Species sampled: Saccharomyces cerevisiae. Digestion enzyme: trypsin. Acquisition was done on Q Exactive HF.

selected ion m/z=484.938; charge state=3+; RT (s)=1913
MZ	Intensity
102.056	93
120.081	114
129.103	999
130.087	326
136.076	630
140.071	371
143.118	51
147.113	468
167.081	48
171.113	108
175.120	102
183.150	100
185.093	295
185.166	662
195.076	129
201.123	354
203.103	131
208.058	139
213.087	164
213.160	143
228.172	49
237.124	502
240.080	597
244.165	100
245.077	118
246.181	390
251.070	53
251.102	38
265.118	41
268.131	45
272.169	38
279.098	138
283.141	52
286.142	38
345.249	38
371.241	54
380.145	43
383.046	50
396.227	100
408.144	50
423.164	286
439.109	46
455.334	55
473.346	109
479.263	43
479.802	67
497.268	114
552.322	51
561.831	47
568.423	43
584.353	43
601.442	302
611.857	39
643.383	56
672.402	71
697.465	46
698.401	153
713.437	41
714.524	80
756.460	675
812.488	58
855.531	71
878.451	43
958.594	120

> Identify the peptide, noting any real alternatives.
#1 ETTYDEIKKVVK	0.99

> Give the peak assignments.
y(1)-H2O 129.10
imm. Y 136.08
y(1) 147.11
y(2) 246.18
y(1)-NH3 130.09
y(5) 601.44
b(2)-H2O 213.09
a(2) 203.10
y(8) 958.59
y(4) 473.35
a(1) 102.06
y(6) 714.52
y(8)(2+) 479.80
y(4)-H2O 455.33
y(9)-H2O(2+) 552.32
internal-YDE 408.14
y(2)-H2O 228.17
internal-TYD 380.15
precursor-NH3(3+) 479.26
y(10)(2+) 611.86
y(3) 345.25

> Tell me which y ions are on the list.
y1, y2, y3, y4, y5, y6, y8 and y10.